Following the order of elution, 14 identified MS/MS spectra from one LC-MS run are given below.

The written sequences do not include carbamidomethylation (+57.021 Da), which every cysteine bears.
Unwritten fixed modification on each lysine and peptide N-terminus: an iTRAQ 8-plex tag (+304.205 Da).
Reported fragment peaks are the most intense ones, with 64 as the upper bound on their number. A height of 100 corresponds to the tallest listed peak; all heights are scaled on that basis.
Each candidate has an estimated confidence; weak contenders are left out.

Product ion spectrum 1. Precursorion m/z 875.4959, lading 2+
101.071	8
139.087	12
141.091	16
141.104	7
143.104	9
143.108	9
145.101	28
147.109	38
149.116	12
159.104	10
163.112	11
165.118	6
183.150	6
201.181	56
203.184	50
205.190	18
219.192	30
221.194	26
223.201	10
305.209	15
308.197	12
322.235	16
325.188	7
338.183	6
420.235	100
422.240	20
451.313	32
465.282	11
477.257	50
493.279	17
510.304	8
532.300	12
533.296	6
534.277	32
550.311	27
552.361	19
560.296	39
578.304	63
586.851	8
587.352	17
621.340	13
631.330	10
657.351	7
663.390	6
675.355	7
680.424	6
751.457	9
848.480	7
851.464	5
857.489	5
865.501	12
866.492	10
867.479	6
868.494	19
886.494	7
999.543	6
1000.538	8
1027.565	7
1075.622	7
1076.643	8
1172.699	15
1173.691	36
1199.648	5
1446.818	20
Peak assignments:
  451.31 y1 +K
  552.36 y2 +T
  680.42 y3 +Q
  751.46 y4 +A
  865.50 y5 +N
  1075.62 y7 +PI
  1172.70 y8 +P
  586.85 y8^2
  420.24 b1 +D
  477.26 b2 +G
  578.30 b3 +T
  675.36 b4 +P
  999.54 b7 +PIN
  663.39 y3-NH3
  848.48 y5-NH3
  560.30 b3-H2O
  657.35 b4-H2O
  867.48 b6-H2O
  550.31 a3
  866.49 precursor-H2O^2
  308.20 internal PPI
  422.24 internal PPIN
  101.07 Imm-Q
  305.21 cleaved tag
Top hit: DGTPPINAQTK (99%)
Elemental formula: C62[13C]14H128N20[15N]2O24
Bond coverage: 9 of 10
Taxon: Capra hircus

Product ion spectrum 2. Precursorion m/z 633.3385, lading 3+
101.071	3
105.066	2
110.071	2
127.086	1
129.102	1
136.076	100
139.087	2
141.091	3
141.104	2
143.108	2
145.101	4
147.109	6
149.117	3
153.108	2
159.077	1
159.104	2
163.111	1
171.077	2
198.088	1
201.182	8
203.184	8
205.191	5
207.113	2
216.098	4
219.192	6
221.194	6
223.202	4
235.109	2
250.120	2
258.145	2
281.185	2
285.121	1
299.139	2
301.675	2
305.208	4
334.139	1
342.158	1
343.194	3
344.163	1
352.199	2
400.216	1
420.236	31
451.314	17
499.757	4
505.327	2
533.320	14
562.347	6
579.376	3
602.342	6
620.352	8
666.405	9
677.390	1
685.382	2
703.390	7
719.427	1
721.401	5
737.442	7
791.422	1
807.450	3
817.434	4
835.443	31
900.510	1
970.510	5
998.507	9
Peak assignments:
  451.31 y1 +K
  579.38 y2 +Q
  666.41 y3 +S
  737.44 y4 +A
  900.51 y5 +Y
  420.24 b1 +D
  533.32 b2 +I
  620.35 b3 +S
  721.40 b4 +T
  835.44 b5 +N
  998.51 b6 +Y
  562.35 y2-NH3
  719.43 y4-H2O
  602.34 b3-H2O
  703.39 b4-H2O
  817.43 b5-H2O
  505.33 a2
  807.45 a5
  970.51 a6
  159.08 internal AS
  198.09 internal TN-H2O
  216.10 internal TN
  101.07 Imm-Q
  136.08 Imm-Y
  305.21 cleaved tag
Top hit: DISTNYYASQK (99%)
Elemental formula: C70[13C]14H132N20[15N]2O27
Bond coverage: 10 of 10
Taxon: Capra hircus

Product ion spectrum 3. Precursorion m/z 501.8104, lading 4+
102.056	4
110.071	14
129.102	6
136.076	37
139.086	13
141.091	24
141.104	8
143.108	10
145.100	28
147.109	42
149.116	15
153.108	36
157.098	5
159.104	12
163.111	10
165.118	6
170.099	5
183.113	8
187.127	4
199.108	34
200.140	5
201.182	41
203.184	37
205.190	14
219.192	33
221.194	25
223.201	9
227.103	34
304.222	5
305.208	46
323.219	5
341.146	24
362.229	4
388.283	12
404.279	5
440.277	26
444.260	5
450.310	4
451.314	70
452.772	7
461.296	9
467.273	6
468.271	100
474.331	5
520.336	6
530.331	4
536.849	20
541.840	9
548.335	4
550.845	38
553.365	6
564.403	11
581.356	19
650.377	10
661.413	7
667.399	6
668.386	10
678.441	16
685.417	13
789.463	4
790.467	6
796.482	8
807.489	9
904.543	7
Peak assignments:
  451.31 y1 +K
  564.40 y2 +L
  678.44 y3 +N
  807.49 y4 +E
  904.54 y5 +P
  452.77 y5^2
  468.27 b1 +Y
  581.36 b2 +I
  668.39 b3 +S
  550.85 b4^2 +K
  661.41 y3-NH3
  789.46 y4-H2O
  790.47 y4-NH3
  444.26 y5-NH3^2
  650.38 b3-H2O
  541.84 b4-H2O^2
  440.28 a1
  553.37 a2
  341.15 internal PEN
  102.06 Imm-E
  136.08 Imm-Y
  305.21 cleaved tag
Top hit: YISKPENLK (99%)
Elemental formula: C71[13C]21H154N21[15N]3O24
Bond coverage: 8 of 8

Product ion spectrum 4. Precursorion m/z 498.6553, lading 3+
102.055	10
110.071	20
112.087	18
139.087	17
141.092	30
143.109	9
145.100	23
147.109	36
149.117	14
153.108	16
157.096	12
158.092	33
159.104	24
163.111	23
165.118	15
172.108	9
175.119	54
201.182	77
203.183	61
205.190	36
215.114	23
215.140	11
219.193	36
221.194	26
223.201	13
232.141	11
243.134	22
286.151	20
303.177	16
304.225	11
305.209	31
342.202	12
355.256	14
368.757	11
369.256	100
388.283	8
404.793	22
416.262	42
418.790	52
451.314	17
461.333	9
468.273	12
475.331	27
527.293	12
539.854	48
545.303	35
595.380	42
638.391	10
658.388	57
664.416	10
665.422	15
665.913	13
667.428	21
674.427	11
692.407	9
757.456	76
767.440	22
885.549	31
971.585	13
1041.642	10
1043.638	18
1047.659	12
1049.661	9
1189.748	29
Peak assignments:
  175.12 y1 +R
  232.14 y2 +G
  303.18 y3 +A
  416.26 y4 +L
  545.30 y5 +E
  658.39 y6 +L
  757.46 y7 +V
  369.26 b1^2 +K
  418.79 b2^2 +V
  475.33 b3^2 +L
  539.85 b4^2 +E
  158.09 y1-NH3
  215.11 y2-NH3
  286.15 y3-NH3
  527.29 y5-H2O
  342.20 internal VLE
  102.06 Imm-E
  112.09 Imm-R-NH3
Top hit: KVLELAGR (99%)
Elemental formula: C53[13C]14H120N18[15N]2O17
Bond coverage: 7 of 7

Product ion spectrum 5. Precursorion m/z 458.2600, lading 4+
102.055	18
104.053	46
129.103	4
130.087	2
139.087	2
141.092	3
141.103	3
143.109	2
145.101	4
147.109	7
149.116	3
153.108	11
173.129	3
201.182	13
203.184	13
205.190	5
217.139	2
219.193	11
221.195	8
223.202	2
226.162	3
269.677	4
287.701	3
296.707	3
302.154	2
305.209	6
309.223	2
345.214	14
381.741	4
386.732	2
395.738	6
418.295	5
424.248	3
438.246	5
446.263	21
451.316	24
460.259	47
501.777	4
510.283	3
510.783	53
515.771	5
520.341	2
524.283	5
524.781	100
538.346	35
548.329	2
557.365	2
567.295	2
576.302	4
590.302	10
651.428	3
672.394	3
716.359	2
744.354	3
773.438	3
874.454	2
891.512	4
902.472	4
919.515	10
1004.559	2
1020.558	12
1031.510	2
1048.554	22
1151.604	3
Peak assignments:
  451.32 y1 +K
  226.16 y1^2
  538.35 y2 +S
  269.68 y2^2
  651.43 y3 +L
  418.30 b1 +L
  287.70 b2^2 +R
  345.21 b3^2 +D
  395.74 b4^2 +T
  919.52 b5 +E
  460.26 b5^2
  1048.55 b6 +E
  524.78 b6^2
  590.30 b7^2 +M
  520.34 y2-H2O
  557.37 b2-NH3
  672.39 b3-NH3
  773.44 b4-NH3
  386.73 b4-H2O^2
  515.77 b6-H2O^2
  891.51 a5
  1020.56 a6
  102.06 Imm-E
  104.05 Imm-M
  305.21 cleaved tag
Top hit: LRDTEEMLSK (99%)
Elemental formula: C64[13C]14H136N20[15N]2O25S
Bond coverage: 9 of 9
Taxon: Capra hircus

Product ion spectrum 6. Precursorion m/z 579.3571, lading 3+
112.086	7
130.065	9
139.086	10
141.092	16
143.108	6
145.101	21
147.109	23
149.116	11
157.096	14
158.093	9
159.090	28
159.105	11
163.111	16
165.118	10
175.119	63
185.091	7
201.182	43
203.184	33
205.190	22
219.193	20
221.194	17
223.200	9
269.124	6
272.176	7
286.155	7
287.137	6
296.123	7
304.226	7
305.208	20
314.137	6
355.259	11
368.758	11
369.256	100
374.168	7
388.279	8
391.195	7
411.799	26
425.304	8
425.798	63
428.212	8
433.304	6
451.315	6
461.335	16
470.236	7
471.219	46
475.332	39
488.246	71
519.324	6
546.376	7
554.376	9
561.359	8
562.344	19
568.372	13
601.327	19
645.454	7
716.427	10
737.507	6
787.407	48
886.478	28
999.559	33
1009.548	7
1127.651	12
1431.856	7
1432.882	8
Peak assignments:
  175.12 y1 +R
  391.20 y3 +SE
  488.25 y4 +P
  601.33 y5 +I
  787.41 y6 +W
  886.48 y7 +V
  999.56 y8 +L
  737.51 b1 +K
  369.26 b1^2
  425.80 b2^2 +L
  475.33 b3^2 +V
  568.37 b4^2 +W
  158.09 y1-NH3
  286.16 y2-H2O
  287.14 y2-NH3
  374.17 y3-NH3
  470.24 y4-H2O
  471.22 y4-NH3
  157.10 internal PS-CO
  185.09 internal PS
  112.09 Imm-R-NH3
  159.09 Imm-W
Top hit: KLVWIPSER (99%)
Elemental formula: C67[13C]14H134N20[15N]2O19
Bond coverage: 7 of 8

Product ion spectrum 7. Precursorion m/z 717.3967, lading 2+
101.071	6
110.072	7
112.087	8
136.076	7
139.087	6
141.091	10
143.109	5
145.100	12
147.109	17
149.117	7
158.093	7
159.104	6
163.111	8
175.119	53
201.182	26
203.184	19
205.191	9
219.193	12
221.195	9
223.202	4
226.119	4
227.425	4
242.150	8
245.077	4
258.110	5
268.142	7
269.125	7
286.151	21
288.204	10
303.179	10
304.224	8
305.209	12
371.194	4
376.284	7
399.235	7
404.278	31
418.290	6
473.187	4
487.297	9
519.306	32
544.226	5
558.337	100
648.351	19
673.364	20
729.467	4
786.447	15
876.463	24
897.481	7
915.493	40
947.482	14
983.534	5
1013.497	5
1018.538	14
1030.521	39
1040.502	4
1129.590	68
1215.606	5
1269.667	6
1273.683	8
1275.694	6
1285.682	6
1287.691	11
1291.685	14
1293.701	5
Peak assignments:
  175.12 y1 +R
  303.18 y2 +Q
  487.30 y4 +AI
  558.34 y5 +A
  673.36 y6 +D
  786.45 y7 +I
  915.49 y8 +E
  1030.52 y9 +D
  404.28 b1 +V
  519.31 b2 +D
  648.35 b3 +E
  876.46 b5 +ID
  1018.54 b7 +AA
  158.09 y1-NH3
  286.15 y2-NH3
  399.24 y3-NH3
  897.48 y8-H2O
  1013.50 y9-NH3
  376.28 a1
  242.15 internal IQ
  245.08 internal DE
  258.11 internal DAA
  371.19 internal IDAA
  473.19 internal DEID
  101.07 Imm-Q
  112.09 Imm-R-NH3
Top hit: VDEIDAAIQR (99%)
Elemental formula: C54[13C]7H104N17[15N]O21
Bond coverage: 9 of 9

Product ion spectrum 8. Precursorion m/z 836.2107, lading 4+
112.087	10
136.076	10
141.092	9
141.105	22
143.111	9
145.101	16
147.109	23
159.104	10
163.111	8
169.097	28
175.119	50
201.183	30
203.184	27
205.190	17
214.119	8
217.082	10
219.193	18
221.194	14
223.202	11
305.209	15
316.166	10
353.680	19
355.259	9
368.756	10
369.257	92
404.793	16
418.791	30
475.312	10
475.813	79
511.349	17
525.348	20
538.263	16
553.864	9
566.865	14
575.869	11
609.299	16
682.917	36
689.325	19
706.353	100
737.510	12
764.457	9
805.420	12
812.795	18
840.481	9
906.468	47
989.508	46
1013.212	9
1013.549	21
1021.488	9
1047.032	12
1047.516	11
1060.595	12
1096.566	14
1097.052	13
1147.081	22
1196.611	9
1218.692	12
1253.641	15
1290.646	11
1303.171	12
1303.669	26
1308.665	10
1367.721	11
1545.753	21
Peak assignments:
  175.12 y1 +R
  538.26 y4 +FSE
  609.30 y5 +A
  706.35 y6 +P
  353.68 y6^2
  805.42 y7 +V
  906.47 y8 +T
  1021.49 y9 +D
  1290.65 y12 +PAT
  689.33 y13^2 +S
  1545.75 y15 +PA
  989.51 y18^2 +YIR
  1047.03 y19^2 +D
  1096.57 y20^2 +V
  1147.08 y21^2 +T
  1196.61 y22^2 +V
  1253.64 y23^2 +N
  1303.17 y24^2 +V
  737.51 b1 +K
  369.26 b1^2
  418.79 b2^2 +V
  475.81 b3^2 +N
  525.35 b4^2 +V
  575.87 b5^2 +T
  682.92 b7^2 +VD
  764.46 b8^2 +Y
  1218.69 b17^2
  812.80 b17^3
  1013.55 b23^3
  566.87 b5-H2O^2
  169.10 internal PA
  214.12 internal VN
  217.08 internal TD
  316.17 internal PAF
  112.09 Imm-R-NH3
  136.08 Imm-Y
  1303.67 y24^2 isotope
Top hit: KVNVTVDYIRPASPATDTVPAFSER (99%)
Elemental formula: C135[13C]14H241N39[15N]2O45
Bond coverage: 19 of 24

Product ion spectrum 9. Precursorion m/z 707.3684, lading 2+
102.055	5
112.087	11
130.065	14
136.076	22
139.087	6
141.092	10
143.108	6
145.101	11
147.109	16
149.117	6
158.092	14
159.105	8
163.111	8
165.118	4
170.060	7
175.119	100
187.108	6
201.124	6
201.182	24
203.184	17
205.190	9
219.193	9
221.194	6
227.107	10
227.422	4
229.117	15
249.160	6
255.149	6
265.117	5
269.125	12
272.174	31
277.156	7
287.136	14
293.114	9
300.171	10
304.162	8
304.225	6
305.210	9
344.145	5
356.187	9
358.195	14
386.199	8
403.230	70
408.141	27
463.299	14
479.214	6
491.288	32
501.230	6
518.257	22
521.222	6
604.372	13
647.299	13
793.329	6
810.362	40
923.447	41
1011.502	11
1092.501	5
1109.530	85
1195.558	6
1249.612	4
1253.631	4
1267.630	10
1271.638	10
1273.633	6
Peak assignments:
  175.12 y1 +R
  304.16 y2 +E
  403.23 y3 +V
  518.26 y4 +D
  647.30 y5 +E
  810.36 y6 +Y
  923.45 y7 +I
  491.29 b1 +W
  604.37 b2 +I
  1011.50 b5 +YED
  158.09 y1-NH3
  287.14 y2-NH3
  386.20 y3-NH3
  501.23 y4-NH3
  793.33 y6-NH3
  463.30 a1
  201.12 internal VE-CO
  229.12 internal VE
  249.16 internal IY-CO
  265.12 internal YE-CO
  277.16 internal IY
  293.11 internal YE
  344.15 internal EDV
  408.14 internal YED
  521.22 internal IYED
  102.06 Imm-E
  112.09 Imm-R-NH3
  136.08 Imm-Y
  305.21 cleaved tag
Top hit: WIYEDVER (99%)
Elemental formula: C58[13C]7H96N15[15N]O19
Bond coverage: 7 of 7

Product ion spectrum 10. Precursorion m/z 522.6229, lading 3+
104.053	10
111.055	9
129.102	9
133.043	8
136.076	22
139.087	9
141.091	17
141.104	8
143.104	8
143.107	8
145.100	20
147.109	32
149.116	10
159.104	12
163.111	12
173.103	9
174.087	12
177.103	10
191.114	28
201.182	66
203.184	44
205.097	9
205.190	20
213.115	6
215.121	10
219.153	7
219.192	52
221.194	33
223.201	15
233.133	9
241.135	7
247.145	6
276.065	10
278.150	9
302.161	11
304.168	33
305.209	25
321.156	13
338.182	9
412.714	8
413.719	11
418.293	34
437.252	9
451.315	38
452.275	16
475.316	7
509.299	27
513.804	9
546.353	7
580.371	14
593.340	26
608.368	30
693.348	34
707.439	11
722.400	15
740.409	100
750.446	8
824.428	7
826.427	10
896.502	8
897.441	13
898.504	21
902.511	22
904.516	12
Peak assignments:
  451.32 y1 +K
  437.25 y5^2
  418.29 b1 +I
  693.35 b3 +CD
  897.44 b5 +FG
  133.04 Imm-C(cam)
  305.21 cleaved tag
Top hit: ICDFGFAK (85%)
Elemental formula: C58[13C]14H112N16[15N]2O18S
Bond coverage: 4 of 7

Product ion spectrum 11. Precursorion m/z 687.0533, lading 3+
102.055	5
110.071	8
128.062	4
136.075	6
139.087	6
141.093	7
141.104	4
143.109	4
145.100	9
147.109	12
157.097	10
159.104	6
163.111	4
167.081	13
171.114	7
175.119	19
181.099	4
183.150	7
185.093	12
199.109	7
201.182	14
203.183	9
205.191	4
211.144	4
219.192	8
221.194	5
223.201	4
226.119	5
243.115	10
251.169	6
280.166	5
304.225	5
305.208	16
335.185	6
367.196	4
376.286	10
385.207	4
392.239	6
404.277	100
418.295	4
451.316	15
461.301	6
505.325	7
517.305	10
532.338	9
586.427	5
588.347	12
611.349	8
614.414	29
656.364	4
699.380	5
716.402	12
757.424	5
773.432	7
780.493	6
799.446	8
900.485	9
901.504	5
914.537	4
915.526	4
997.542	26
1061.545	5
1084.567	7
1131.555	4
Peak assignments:
  175.12 y1 +R
  517.31 y5
  588.35 y6 +A
  716.40 y7 +Q
  1061.55 y10 +PTM(ox)
  404.28 b1 +V
  614.41 b3 +PL
  699.38 y7-NH3
  900.49 y9-CH4SO
  997.54 y10-CH4SO
  1084.57 y11-CH4SO
  1131.56 y11-NH3
  780.49 b5-H2O
  376.29 a1
  586.43 a3
  385.21 internal PSLS
Top hit: VPLPSLSPTM(ox)QAGTIAR (90%)
Elemental formula: C83[13C]7H155N24[15N]O27S
Bond coverage: 7 of 16

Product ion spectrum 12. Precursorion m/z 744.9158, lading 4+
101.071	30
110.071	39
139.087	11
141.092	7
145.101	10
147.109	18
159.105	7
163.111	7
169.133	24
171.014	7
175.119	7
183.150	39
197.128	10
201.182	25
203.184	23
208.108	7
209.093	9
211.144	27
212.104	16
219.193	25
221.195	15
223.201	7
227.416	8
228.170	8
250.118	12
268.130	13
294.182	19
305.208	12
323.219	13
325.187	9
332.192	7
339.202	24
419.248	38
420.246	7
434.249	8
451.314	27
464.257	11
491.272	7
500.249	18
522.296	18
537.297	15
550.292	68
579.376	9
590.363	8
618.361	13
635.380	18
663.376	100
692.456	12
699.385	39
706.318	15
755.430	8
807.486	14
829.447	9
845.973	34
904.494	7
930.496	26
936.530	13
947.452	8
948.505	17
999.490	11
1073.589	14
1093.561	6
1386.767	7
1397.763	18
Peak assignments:
  451.31 y1 +K
  579.38 y2 +Q
  692.46 y3 +I
  807.49 y4 +D
  936.53 y5 +E
  1073.59 y6 +H
  537.30 y6^2
  434.25 y8^3 +NL
  1397.76 y9 +P
  699.39 y9^2
  845.97 y12^2 +PPV
  419.25 b1 +N
  550.29 b2 +M
  663.38 b3 +L
  948.51 b6 +PST
  829.45 b5-H2O
  930.50 b6-H2O
  522.30 a2
  635.38 a3
  169.13 internal PV-CO
  183.15 internal LP-CO
  197.13 internal PV
  211.14 internal LP
  212.10 internal PN
  294.18 internal PPV
  325.19 internal PNL
  339.20 internal PLQ
  618.36 internal PPVPNL
  101.07 Imm-Q
  110.07 Imm-H
Top hit: NMLPSTPLQPPVPNLHEDIQK (99%)
Elemental formula: C119[13C]14H218N34[15N]2O38S
Bond coverage: 13 of 20

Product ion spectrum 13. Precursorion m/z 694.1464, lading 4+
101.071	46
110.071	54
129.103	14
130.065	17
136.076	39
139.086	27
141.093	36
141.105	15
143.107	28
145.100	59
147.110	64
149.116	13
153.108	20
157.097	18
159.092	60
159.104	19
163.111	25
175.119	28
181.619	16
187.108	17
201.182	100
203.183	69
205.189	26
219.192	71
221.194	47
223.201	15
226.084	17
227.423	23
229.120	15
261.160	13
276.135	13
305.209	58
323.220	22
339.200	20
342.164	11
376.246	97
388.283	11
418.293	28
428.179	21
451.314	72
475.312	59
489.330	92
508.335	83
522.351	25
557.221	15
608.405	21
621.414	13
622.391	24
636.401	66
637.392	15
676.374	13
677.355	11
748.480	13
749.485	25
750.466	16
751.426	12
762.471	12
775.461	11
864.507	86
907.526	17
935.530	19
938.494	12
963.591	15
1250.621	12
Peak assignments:
  451.31 y1 +K
  508.34 y2 +G
  938.49 y5 +DEW
  1250.62 y8 +PSQ
  376.25 b1 +A
  489.33 b2 +L
  636.40 b3 +F
  749.49 b4 +L
  864.51 b5 +D
  762.47 b8^2 +VQK
  339.20 y3-NH3^2
  608.41 a3
  775.46 internal DVQK
  101.07 Imm-Q
  159.09 Imm-W
  305.21 cleaved tag
Top hit: ALFLDVQKPSQDEWGK (99%)
Elemental formula: C106[13C]21H201N30[15N]3O35
Bond coverage: 9 of 15

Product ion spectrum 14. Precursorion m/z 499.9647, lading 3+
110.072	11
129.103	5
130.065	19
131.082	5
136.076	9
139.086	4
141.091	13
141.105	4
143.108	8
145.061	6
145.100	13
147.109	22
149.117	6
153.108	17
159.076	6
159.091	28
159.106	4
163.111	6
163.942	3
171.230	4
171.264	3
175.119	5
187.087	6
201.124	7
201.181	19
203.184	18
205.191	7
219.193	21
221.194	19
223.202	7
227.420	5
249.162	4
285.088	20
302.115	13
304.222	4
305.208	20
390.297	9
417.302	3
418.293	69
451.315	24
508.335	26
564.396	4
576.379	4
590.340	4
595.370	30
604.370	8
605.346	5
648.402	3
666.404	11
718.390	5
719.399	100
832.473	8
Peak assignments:
  451.32 y1 +K
  508.34 y2 +G
  595.37 y3 +S
  666.40 y4 +A
  418.29 b1 +I
  604.37 b2 +W
  719.40 b3 +D
  832.47 b4 +L
  390.30 a1
  576.38 a2
  131.08 internal AS-CO
  145.06 internal SG
  159.08 internal AS
  159.09 Imm-W
  305.21 cleaved tag
Top hit: IWDLASGK (99%)
Elemental formula: C55[13C]14H112N16[15N]2O18
Bond coverage: 7 of 7

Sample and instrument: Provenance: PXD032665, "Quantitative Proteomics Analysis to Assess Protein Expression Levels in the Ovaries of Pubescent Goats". The sample was taken from Capra hircus. Recorded for this sample: strain: Anhui white goat; material: ovary; itraq mix: prepubertal and pubertal ovaries. Cleaved with trypsin. The experiment used Q Exactive HF as its mass spectrometer.